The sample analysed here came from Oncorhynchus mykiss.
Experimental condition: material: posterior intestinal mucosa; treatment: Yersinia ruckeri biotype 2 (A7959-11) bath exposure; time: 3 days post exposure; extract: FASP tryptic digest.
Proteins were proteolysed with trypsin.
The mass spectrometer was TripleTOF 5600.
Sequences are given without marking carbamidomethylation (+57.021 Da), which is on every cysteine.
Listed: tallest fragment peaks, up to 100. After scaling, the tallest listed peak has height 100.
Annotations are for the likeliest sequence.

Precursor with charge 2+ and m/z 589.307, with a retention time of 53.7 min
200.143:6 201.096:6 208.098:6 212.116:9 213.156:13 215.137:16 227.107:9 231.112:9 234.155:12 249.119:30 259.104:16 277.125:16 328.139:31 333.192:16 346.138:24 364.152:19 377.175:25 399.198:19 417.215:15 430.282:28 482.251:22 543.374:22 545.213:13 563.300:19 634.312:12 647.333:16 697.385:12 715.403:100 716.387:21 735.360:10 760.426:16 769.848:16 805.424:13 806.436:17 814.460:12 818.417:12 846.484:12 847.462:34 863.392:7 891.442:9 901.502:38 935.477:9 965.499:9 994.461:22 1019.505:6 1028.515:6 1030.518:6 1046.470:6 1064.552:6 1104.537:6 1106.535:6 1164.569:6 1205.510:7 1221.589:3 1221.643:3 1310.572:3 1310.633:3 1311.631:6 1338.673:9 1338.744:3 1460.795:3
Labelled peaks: a2 = 249.12 | b2-H2O = 259.10 | b3-H2O = 346.14 | b3 = 364.15 | y7-H2O = 697.39 | y7 = 715.40 | y8 = 814.46 | y9 = 901.50
Match: EFSVPVGLDSK (prob. 90%)
Modifications: none | Intensity explained: 28% | Cleavages seen: 3 of 10 | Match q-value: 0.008